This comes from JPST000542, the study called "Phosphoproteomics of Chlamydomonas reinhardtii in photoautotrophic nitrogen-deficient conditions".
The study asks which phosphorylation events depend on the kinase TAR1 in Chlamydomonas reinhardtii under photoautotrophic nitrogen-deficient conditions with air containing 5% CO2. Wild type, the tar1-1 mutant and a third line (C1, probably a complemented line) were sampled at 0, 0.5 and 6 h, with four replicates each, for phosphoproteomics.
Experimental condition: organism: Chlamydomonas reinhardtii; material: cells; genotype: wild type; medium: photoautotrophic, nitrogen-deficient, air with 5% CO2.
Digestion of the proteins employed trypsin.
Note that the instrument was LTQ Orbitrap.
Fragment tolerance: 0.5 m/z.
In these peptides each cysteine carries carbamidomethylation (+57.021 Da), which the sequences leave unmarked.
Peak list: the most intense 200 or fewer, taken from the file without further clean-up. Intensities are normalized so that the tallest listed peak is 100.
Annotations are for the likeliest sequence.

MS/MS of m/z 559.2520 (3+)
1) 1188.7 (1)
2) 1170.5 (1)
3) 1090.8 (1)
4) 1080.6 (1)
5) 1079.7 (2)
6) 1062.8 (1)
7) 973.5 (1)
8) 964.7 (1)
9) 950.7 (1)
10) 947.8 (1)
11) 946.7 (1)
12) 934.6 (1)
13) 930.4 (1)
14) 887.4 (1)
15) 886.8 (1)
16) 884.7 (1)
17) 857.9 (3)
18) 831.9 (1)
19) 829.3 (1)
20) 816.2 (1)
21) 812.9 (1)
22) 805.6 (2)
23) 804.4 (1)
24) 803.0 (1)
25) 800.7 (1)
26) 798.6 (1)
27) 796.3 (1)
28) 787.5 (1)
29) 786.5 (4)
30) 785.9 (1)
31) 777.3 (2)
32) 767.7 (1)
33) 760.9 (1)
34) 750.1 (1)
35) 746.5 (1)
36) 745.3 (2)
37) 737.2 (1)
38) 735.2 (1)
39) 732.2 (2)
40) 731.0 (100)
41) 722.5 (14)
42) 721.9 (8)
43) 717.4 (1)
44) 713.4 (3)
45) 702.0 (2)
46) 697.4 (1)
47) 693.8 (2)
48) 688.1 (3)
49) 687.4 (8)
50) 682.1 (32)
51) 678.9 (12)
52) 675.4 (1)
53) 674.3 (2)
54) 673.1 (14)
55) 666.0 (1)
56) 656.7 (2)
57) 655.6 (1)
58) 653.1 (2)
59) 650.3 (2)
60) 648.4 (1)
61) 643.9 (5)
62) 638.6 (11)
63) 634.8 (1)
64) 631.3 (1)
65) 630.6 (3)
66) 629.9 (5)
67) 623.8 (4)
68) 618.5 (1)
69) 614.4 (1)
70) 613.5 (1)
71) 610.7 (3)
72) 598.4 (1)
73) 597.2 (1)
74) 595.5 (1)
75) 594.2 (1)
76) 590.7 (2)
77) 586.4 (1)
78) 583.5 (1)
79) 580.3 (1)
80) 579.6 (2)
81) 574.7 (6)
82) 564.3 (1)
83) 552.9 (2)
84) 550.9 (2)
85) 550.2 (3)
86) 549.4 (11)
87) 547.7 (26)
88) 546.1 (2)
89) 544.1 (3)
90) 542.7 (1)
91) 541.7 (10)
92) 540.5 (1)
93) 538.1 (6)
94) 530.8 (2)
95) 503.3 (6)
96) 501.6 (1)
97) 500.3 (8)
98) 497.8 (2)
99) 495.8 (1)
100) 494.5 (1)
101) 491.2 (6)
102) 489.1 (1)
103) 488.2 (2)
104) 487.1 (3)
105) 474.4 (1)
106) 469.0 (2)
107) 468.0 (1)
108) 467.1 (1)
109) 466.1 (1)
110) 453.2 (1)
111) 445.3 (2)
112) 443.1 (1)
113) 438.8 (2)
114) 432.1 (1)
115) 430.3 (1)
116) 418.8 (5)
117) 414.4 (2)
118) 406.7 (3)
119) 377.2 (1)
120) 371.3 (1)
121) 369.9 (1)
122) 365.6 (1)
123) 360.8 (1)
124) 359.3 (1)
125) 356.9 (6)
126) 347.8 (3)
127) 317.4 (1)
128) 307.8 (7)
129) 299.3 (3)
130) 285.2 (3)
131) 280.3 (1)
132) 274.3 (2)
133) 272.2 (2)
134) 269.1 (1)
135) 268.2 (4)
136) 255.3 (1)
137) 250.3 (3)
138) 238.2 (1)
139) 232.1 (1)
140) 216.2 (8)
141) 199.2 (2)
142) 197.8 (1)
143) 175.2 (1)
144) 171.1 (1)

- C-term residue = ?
  R (arginine).

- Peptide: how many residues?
  A total of 14 residues.

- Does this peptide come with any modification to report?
  Modified: yes (phosphorylation on S12).

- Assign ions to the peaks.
  274.3 [y2 +VR], 299.3 [y4++ +RS(ph)], 687.4 [y11++], 731.0 [y12++ +S], 216.2 [b2 +SQ], 250.3 [y4-H3PO4++], 307.8 [y5-H3PO4++], 530.8 [y9-H3PO4++], 638.6 [y11-H3PO4++], 682.1 [y12-H3PO4++], 285.2 [b3-H2O], 500.3 [b5-H2O], 653.1 [b12-H3PO4++]

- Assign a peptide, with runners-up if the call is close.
  SQSQSLAFDDRS(ph)VR (confident, 99%)

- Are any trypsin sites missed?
  1; cleavage was missed after R11.